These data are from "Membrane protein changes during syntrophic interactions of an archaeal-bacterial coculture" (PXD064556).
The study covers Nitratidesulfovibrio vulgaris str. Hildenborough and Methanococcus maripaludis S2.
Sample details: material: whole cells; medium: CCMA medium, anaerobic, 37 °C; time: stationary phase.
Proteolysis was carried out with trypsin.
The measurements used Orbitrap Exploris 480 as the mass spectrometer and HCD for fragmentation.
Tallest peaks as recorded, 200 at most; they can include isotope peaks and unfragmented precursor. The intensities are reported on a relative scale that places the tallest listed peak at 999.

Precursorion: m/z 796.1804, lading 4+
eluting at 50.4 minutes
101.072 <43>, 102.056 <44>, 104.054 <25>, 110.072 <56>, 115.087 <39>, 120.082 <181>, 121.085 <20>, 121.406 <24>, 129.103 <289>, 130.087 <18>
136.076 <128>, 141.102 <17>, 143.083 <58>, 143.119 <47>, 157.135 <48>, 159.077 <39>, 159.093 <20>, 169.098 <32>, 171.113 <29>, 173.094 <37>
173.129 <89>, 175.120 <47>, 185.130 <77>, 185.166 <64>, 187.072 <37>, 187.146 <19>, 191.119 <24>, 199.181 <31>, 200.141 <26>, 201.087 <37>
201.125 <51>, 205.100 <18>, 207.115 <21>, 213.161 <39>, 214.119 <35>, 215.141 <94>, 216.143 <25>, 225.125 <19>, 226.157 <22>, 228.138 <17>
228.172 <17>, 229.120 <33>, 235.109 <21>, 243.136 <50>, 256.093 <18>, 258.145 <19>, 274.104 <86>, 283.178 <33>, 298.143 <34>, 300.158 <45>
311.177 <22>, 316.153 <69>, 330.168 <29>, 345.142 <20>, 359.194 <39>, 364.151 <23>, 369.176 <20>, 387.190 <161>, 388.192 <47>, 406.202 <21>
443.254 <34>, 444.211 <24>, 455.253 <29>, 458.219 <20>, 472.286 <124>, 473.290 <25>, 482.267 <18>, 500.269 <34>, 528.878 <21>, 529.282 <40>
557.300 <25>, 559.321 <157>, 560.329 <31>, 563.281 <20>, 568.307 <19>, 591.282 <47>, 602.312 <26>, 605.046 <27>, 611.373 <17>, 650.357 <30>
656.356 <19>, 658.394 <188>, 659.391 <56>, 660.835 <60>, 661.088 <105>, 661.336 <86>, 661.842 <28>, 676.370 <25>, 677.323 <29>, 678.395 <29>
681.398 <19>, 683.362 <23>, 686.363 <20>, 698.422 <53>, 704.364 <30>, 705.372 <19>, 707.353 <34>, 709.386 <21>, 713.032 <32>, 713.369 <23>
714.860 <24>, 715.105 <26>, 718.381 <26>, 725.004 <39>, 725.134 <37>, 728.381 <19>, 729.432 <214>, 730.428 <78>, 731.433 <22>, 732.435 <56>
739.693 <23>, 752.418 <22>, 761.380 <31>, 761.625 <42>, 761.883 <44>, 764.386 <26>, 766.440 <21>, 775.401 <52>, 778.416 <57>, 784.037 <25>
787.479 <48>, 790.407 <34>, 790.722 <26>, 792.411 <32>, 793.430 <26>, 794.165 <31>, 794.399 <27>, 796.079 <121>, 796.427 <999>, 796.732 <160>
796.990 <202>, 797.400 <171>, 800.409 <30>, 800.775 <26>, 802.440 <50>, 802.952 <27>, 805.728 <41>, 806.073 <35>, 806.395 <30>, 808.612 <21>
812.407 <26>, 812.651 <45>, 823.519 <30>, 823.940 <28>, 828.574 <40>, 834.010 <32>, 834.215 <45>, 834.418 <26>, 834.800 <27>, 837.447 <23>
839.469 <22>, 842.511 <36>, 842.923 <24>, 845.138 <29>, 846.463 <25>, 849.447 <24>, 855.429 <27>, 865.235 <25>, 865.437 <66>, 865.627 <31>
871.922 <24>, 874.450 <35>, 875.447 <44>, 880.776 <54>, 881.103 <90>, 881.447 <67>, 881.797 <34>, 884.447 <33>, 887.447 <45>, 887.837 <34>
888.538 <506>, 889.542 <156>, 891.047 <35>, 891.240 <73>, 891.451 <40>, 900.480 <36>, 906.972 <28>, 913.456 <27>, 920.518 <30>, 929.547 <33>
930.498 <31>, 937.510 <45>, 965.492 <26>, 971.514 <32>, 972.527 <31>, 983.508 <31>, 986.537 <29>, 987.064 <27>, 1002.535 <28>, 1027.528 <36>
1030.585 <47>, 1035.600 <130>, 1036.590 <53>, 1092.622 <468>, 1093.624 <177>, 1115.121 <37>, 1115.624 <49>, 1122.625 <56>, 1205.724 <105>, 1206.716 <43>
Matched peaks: immonium Q 101.072; a1 102.056; immonium H 110.072; immonium Y 136.076; y1 175.120; a2 215.141; a2 13C 216.143; b2-H2O 225.125; y4-NH3++ 228.138; b2 243.136; b3 406.202; y4 472.286; y4 13C 473.290; y5 559.321; y5 13C 560.329; y18+++ 650.357; y6 658.394; b6 677.323; y7 729.432; y7 13C 730.428; y7 13C2 731.433; y8 842.511; y9 929.547; y10 1030.585
Candidate: EIYAEATQDLVNVHINEIVTSLAVSPLSR
Match confidence: fairly confident, 90%
Molecular formula: C140H229N37O47
Theoretical neutral mass: 3180.6667 Da
Intensity explained: 14%
Bond coverage: 12 of 28
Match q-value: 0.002
From protein: Trigger factor (tig, Q72CE9)
Organism: Nitratidesulfovibrio vulgaris
Order taken from the database: E1-I2, A4-A6, T7-V11, N12-V19, P26-S28